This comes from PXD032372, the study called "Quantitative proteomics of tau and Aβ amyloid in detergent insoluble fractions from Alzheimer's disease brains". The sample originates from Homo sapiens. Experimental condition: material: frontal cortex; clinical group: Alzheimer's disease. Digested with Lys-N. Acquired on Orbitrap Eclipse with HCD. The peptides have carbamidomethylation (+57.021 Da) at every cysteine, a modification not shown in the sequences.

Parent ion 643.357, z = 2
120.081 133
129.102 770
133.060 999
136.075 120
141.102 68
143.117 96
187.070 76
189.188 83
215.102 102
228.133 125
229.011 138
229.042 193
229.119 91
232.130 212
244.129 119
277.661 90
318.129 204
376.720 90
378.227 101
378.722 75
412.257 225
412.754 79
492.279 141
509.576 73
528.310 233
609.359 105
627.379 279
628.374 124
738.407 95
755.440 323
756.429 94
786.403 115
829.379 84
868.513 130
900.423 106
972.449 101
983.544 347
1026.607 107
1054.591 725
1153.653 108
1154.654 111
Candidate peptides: {"KASLQVQLDAVN": "high"}
Molecular formula: C55H96N16O19; Calculated mass: 1284.7038 Da; Cleavages seen: 7 of 11; Species: Homo sapiens; Stretches of unproven order: K1-Q5
Identified fragments: y(1) (133.06) | y(2) (232.13) | b(5) (528.31) | b(6) (627.38) | b(7) (755.44) | b(7)^2+ (378.23) | b(8) (868.51) | b(9) (983.54) | b(9)^2+ (492.28) | b(10) (1054.59) | b(11) (1153.65) | y(2)-NH3 (215.10) | b(7)-NH3 (738.41) | internal-DA (187.07) | internal-QV (228.13) | internal-LD (229.12) | b(11) iso1 (1154.65)